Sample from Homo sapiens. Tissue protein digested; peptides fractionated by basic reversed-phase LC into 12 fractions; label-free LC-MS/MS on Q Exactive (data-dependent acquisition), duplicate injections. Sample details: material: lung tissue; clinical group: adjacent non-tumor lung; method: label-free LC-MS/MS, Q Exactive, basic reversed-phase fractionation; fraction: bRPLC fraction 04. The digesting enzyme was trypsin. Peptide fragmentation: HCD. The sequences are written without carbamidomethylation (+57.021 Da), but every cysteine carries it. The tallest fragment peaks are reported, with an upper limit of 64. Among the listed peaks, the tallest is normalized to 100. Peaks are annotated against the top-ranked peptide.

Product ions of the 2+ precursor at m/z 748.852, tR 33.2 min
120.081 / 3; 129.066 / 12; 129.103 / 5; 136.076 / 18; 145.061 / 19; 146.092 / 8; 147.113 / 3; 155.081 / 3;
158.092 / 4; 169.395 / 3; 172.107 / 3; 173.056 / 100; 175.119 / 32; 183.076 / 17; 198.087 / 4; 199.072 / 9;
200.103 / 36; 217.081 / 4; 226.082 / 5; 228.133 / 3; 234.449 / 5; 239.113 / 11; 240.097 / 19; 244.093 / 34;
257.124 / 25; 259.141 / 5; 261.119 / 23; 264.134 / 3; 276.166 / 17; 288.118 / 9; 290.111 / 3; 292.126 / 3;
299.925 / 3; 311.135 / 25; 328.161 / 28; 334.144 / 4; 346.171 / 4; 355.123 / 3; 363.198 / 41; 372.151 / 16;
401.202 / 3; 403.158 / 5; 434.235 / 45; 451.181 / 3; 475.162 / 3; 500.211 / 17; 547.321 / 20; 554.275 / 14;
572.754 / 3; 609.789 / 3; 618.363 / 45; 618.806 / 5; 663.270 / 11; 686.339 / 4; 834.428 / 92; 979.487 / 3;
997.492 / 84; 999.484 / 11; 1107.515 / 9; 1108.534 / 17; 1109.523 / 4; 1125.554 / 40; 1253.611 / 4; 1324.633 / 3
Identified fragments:
136.08	immonium Y
145.06	a1
158.09	y1-NH3
172.11	internal AQ-CO
173.06	b1
175.12	y1
199.07	internal SE-H2O
200.10	internal AQ
217.08	internal SE
226.08	b2-H2O
244.09	b2
257.12	internal QQ
259.14	y2-NH3
276.17	y2
288.12	internal SEA
328.16	internal AQQ
346.17	y3-NH3
355.12	b3-NH3
363.20	y3
372.15	b3
401.20	internal SEAL
434.24	y4
451.18	internal YSEA
500.21	b4
547.32	y5
554.28	y10-H2O 2+
618.36	y6
663.27	b5
834.43	y8
979.49	y9-H2O
997.49	y9
1108.53	y10-NH3
1125.55	y10
1253.61	y11
1324.63	y12
Candidate: [+43.0058]-EAQQYSEALASTR 99%
Bond coverage: 11 of 12
Observed mass: 1495.689 Da
Residues the ladder does not order: S6-E7